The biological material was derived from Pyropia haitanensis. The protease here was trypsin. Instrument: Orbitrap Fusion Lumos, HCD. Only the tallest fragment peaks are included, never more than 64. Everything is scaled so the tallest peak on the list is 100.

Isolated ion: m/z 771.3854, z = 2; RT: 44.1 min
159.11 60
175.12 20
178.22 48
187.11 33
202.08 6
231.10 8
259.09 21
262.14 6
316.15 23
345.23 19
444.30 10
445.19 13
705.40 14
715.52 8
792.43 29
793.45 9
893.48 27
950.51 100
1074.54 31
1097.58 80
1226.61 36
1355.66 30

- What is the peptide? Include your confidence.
  SVEEFGTSNFVGLR
Chance of being right: 0.99

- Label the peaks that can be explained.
  * 159.11 = a2
* 175.12 = y1
* 187.11 = b2
* 202.08 = int SN
* 259.09 = int EE
* 316.15 = b3
* 345.23 = y3
* 444.30 = y4
* 445.19 = b4
* 705.40 = y6
* 792.43 = y7
* 893.48 = y8
* 950.51 = y9
* 1097.58 = y10
* 1226.61 = y11
* 1355.66 = y12

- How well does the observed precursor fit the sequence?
  With a calculated m/z of 771.3834, the error comes to +2.6 ppm.

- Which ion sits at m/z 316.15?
  m/z: 316.15 | Ion: b3 | Description: the first 3 residues (SVE), charge 1+

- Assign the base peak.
  m/z 950.51, ion y9, the last 9 residues (GTSNFVGLR), charge 1+.